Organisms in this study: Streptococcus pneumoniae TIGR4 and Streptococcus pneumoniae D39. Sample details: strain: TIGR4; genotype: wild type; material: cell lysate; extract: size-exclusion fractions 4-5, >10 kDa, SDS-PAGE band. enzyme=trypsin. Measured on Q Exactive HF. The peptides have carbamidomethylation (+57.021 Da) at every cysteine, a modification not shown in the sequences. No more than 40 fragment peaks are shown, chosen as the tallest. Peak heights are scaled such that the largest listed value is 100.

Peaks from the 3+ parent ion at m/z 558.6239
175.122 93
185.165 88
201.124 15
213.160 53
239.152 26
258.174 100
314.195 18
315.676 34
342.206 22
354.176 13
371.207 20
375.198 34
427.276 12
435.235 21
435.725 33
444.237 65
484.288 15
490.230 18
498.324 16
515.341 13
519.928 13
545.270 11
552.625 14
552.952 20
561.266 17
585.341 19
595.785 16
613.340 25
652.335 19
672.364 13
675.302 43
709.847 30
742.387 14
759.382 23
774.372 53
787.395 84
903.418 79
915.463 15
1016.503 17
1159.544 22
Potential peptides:
  VRDLTSDQEDAIRR (very strong)
Chemical formula: C67H116N24O26
Monoisotopic mass: 1672.8493 Da
Precursor mass error: +0.4 ppm
Explained intensity: 60%
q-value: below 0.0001
From protein: Small ribosomal subunit protein uS13 (rpsM, Q04ML3)
Protein's organism: Streptococcus pneumoniae
Measured neutral mass: 1672.850 Da
Residues whose order the peaks leave open: V1-R2, E9-D10, A11-R13
Fragment annotation: 175.122 (y1), 239.152 (b2-17), 258.174 (y4^2), 314.195 (y2-17), 354.176 (b3-17), 371.207 (b3), 427.276 (y3-17), 435.235 (y7-18^2), 435.725 (y7-17^2), 444.237 (y7^2), 484.288 (b4), 498.324 (y4-17), 515.341 (y4), 545.270 (y9^2), 552.625 (prec-18^3), 552.952 (prec-17^3), 585.341 (b5), 595.785 (y10^2), 613.340 (y5-17), 652.335 (y11^2), 672.364 (b6), 709.847 (y12^2), 742.387 (y6-17), 787.395 (b7), 915.463 (b8), 1159.544 (b10)
Looks chimeric with: VLEVNADAER, 2+, precursor 558.29. Ions: 213.160 (b2), 342.206 (b3), 375.198 (y3), 561.266 (y5), 675.302 (y6), 774.372 (y7), 903.418 (y8), 1016.503 (y9)